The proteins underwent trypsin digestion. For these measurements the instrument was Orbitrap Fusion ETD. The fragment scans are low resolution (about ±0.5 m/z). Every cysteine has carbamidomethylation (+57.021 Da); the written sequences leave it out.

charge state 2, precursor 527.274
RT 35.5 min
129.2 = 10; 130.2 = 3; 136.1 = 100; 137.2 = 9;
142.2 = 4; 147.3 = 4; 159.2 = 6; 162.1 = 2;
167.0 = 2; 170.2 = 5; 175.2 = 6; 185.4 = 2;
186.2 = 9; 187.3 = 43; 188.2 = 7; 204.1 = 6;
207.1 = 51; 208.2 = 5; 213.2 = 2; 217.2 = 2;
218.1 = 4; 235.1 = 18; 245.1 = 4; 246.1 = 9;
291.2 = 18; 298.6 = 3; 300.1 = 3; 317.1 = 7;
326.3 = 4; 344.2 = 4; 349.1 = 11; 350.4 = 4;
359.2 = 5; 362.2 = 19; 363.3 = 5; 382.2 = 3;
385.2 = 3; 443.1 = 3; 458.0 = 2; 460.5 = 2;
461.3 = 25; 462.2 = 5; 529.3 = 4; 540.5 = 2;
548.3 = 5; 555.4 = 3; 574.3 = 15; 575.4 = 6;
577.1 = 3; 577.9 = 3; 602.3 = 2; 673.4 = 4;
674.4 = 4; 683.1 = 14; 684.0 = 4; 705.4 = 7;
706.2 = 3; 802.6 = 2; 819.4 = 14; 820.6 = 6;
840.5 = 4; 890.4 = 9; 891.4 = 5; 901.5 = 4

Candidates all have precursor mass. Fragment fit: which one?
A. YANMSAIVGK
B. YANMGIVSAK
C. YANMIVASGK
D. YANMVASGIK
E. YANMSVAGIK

YANMIVASGK, option C. b and y ions matched in the spectrum: 8 for A, 8 for B, 11 for C, 8 for D and 8 for E.

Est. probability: 99%
What each peak is: [(129.2, "y1-H2O"), (147.3, "y1"), (186.2, "y2-H2O"), (204.1, "y2"), (207.1, "a2"), (235.1, "b2"), (291.2, "y3"), (349.1, "b3"), (362.2, "y4"), (363.3, "y4 M+1"), (461.3, "y5"), (574.3, "y6"), (575.4, "y6 M+1"), (705.4, "y7"), (706.2, "y7 M+1"), (819.4, "y8"), (820.6, "y8 M+1"), (890.4, "y9 or b9-NH3")]